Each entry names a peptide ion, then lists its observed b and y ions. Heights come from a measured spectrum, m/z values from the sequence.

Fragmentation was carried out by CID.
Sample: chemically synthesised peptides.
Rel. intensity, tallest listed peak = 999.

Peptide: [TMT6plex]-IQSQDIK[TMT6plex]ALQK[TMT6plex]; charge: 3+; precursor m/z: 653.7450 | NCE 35
343.254	80	b1
344.731	10	y4++
376.276	110	y1
471.313	70	b2
504.334	100	y2
523.360	90	y5++
558.345	30	b3
579.902	999	y6++
617.418	80	y3
636.390	210	b7++
637.416	60	y7++
671.908	130	b8++
686.403	20	b4
688.456	120	y4
701.445	30	y8++
728.450	100	b9++
744.961	90	y9++
792.480	80	b10++
801.430	649	b5
808.990	130	y10++
914.514	30	b6
1045.713	10	y5

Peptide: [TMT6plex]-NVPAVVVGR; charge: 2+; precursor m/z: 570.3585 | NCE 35
175.119	50	y1
215.642	30	y4++
232.140	20	y2
331.209	30	y3
344.213	450	b1
430.277	40	y4
443.282	460	b2
529.346	20	y5
540.334	20	b3
600.383	30	y6
611.371	140	b4
697.436	999	y7
710.440	340	b5
796.504	220	y8
809.508	300	b6
908.577	120	b7
965.598	140	b8

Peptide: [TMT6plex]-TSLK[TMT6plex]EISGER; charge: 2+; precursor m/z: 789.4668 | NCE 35
304.162	20	y2
331.218	100	b1
361.183	50	y3
418.250	90	b2
448.215	150	y4
509.321	210	b5++
524.303	60	y7++
531.334	100	b3
561.299	839	y5
565.863	180	b6++
580.845	40	y8++
609.379	140	b7++
624.361	240	y9++
637.890	60	b8++
690.342	180	y6
702.411	999	b9++
888.592	210	b4
1017.634	829	b5
1047.600	200	y7
1130.719	200	b6
1160.684	140	y8
1217.751	100	b7
1247.716	370	y9
1274.772	60	b8
1403.815	939	b9

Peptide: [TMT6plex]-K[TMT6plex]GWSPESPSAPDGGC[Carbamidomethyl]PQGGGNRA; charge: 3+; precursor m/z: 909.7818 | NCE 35
266.135	10	y6++
294.218	10	b1++
330.165	10	y7++
378.691	20	y8++
415.768	50	b3++
417.220	20	y4
459.284	170	b4++
474.242	40	y5
487.217	30	y10++
507.810	10	b5++
531.263	130	y6
572.332	460	b6++
573.241	50	y12++
587.428	70	b1
615.848	529	b7++
621.768	270	y13++
644.450	30	b2
657.286	80	y14++
659.322	70	y7
664.374	90	b8++
700.802	30	y15++
707.890	519	b9++
743.409	789	b10++
749.329	220	y16++
756.375	509	y8
791.935	260	b11++
830.529	150	b3
849.449	999	b12++
857.366	30	y18++
877.959	999	b13++
916.405	30	y9
917.561	140	b4
949.408	20	y20++
973.427	90	y10
986.485	200	b15++
1014.614	20	b5
1030.448	879	y11
1099.041	30	b17++
1127.552	40	b18++
1143.656	170	b6
1145.475	110	y12
1156.062	30	b19++
1184.573	10	b20++
1230.688	240	b7
1241.595	20	b21++
1242.528	899	y13
1313.565	80	y14
1400.597	70	y15
1414.773	40	b9
1485.810	160	b10
1497.650	170	y16
1584.682	70	y17
1810.777	40	y19
1811.933	30	b14

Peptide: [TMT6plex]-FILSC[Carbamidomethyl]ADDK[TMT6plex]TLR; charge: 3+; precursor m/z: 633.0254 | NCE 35
288.203	35	y2
373.758	894	y4++
377.239	210	b1
389.251	35	y3
431.271	999	y5++
488.785	88	y6++
490.323	280	b2
524.303	35	y7++
603.407	315	b3
604.319	158	y8++
647.835	123	y9++
690.439	123	b4
704.377	350	y10++
746.509	105	y4
754.913	245	b9++
760.919	473	y11++
805.437	438	b10++
850.469	88	b5
861.536	561	y5
921.507	53	b6
976.562	35	y6
1036.533	526	b7
1047.600	18	y7
1151.560	368	b8
1294.662	35	y9

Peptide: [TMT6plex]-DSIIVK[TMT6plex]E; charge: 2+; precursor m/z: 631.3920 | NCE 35
345.197	330	b1
432.229	210	b2
459.297	10	y6++
505.318	340	y2
545.313	440	b3
557.865	999	b6++
604.387	410	y3
658.397	380	b4
717.471	410	y4
757.466	260	b5
830.555	160	y5
917.587	340	y6

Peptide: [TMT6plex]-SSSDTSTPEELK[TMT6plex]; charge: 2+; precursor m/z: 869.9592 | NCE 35
317.202	60	b1
376.276	240	y1
404.234	50	b2
473.276	10	y6++
489.360	270	y2
491.266	70	b3
606.293	999	b4
618.402	200	y3
624.830	10	y9++
707.341	140	b5
747.445	30	y4
794.373	180	b6
844.498	719	y5
895.421	300	b7
945.545	140	y6
1032.578	140	y7
1121.516	130	b9
1133.625	639	y8
1248.652	50	y9
1250.559	190	b10
1335.684	60	y10
1363.643	110	b11
1422.716	60	y11

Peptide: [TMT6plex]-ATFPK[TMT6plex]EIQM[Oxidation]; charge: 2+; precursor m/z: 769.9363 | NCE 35
301.207	90	b1
402.255	100	b2
502.321	60	b5++
549.323	190	b3
566.842	330	b6++
623.384	350	b7++
687.413	999	b8++
990.549	240	y6
1003.634	20	b5
1132.677	50	b6
1137.618	70	y7
1238.665	80	y8
1245.761	90	b7